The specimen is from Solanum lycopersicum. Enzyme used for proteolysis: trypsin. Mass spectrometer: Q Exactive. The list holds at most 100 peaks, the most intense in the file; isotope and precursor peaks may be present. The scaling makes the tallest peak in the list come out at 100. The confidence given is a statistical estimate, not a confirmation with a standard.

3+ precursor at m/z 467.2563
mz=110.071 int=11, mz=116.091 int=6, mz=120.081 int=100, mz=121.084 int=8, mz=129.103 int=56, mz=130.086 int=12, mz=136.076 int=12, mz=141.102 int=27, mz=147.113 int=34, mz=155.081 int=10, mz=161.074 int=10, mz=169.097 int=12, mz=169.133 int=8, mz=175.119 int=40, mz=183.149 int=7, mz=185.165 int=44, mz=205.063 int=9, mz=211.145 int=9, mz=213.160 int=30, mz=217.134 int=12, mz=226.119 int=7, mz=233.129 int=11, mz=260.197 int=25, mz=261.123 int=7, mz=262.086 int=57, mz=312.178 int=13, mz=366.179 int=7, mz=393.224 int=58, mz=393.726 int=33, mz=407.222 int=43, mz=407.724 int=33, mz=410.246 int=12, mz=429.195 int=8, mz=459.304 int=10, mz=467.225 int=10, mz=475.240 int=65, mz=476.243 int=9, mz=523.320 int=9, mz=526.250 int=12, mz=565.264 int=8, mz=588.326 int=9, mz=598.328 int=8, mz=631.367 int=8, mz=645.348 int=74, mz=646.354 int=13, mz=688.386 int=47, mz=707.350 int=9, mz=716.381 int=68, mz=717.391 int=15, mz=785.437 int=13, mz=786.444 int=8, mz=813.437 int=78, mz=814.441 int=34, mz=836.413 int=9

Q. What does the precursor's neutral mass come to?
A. 1398.747 Da; that is (m/z − 1.00728) times 3.

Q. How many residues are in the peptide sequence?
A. Number of residues: 13.

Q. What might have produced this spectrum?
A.
#1 GGM[Oxidation]IVLPAGIYHR 0.99

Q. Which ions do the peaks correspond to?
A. H immonium at 110.07, Y immonium at 136.08, internal-PA-CO at 141.10, internal-PA at 169.10, y1 at 175.12, internal-LP-CO at 183.15, internal-IV-CO at 185.17, internal-GM[Oxidation] at 205.06, internal-LP at 211.15, internal-IV at 213.16, internal-PAG at 226.12, b3 at 262.09, y2 at 312.18, y7^2 at 407.22, y7^2 M+1 at 407.72, y3 at 475.24, y3 M+1 at 476.24, y4 at 588.33, y5 at 645.35, y5 M+1 at 646.35, y6 at 716.38, y7 at 813.44, y7 M+1 at 814.44

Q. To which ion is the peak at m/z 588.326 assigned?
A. m/z 588.326 is due to y4, that is, the last 4 residues (IYHR), charge 1+.

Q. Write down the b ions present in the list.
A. b3.